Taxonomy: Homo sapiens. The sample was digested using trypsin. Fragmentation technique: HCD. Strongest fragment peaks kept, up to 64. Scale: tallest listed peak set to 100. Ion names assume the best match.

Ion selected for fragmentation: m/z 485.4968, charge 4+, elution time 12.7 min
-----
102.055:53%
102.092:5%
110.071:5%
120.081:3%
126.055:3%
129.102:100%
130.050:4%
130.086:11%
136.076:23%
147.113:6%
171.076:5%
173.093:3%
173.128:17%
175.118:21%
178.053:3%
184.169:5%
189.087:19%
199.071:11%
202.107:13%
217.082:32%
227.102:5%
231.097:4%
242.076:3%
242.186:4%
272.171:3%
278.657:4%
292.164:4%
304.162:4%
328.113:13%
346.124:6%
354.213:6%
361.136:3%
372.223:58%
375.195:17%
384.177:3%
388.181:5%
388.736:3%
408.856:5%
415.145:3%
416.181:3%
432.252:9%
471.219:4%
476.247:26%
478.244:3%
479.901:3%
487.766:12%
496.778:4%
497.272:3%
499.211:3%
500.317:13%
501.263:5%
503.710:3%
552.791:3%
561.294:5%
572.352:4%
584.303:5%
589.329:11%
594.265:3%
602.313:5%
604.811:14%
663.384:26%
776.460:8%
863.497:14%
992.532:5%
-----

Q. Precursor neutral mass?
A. The expression (m/z − 1.00728) × 4 evaluates to 1937.958 Da.

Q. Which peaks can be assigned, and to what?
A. [(147.113, "y1"), (372.223, "y4"), (500.317, "y5"), (663.384, "y6"), (776.460, "y7"), (388.736, "y7(2+)"), (863.497, "y8"), (432.252, "y8(2+)"), (992.532, "y9"), (496.778, "y9(2+)"), (561.294, "y10(2+)"), (604.811, "y11(2+)"), (242.186, "b2"), (501.263, "b5"), (602.313, "b6"), (129.102, "y1-H2O"), (130.086, "y1-NH3"), (354.213, "y4-H2O"), (487.766, "y9-H2O(2+)"), (584.303, "b6-H2O"), (328.113, "internal DTE-H2O"), (346.124, "internal DTE"), (361.136, "internal GSDT"), (388.181, "internal KGSD"), (102.055, "Imm-E"), (136.076, "Imm-Y")]

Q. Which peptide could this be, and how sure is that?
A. IKGSDTESEESLYKPGAK, probability 0.99

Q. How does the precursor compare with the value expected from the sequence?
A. With a calculated m/z of 485.4968, the error comes to -0.1 ppm.

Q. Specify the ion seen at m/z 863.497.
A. The peak at m/z 863.497 is the ion y8, which here means the last 8 residues (SLYKPGAK), charge 1+.